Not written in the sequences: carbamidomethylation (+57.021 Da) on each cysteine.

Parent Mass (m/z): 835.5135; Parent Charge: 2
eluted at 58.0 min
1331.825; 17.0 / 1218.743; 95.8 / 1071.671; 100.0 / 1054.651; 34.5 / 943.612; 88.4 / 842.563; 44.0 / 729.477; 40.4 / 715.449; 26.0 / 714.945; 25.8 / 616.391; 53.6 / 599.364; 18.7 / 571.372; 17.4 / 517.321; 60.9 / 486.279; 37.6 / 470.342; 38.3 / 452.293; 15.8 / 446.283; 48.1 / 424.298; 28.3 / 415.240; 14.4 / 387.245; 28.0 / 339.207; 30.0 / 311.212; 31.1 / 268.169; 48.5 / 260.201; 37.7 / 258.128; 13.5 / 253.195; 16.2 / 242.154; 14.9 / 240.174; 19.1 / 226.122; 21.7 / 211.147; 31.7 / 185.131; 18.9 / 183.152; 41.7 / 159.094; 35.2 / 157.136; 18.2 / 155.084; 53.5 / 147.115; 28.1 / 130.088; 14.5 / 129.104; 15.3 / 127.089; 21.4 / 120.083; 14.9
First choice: LAGPLFQTLIVAWIK (99%)
Modified residues: none; Formula: C83H132N18O18; Bonds covered: 13 of 14; Protein match: Ral GTPase-activating protein subunit alpha-1 (RALGAPA1, Q6GYQ0); Protein positions: 616-630; Species: Homo sapiens; Measured neutral mass: 1669.012 Da
What each peak is:
y9 1071.671
y10 1218.743
y8 943.612
y4 517.321
y5 616.391
internal GP 155.084
internal GPL 268.169
y3 446.283
y7 842.563
internal PL-CO 183.152
y6 729.477
y2 260.201
internal PLFQ 486.279
imm(W) 159.094
b10 1054.651
internal PL 211.147
a4 311.212
b4 339.207
a5 424.298
y1 147.115
y12^2 M+1 715.449
y12^2 714.945
internal AGP 226.122
internal GP-CO 127.089
b2 185.131
b6 599.364
a2 157.136
a6 571.372
y11 1331.825
b5 452.293
y1-H2O 129.104
b3 242.154
imm(F) 120.083
y1-NH3 130.088
internal GPLF 415.240
internal AW 258.128

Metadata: This sample is of Homo sapiens origin. Digestion: trypsin. The experiment used HCD for fragmentation.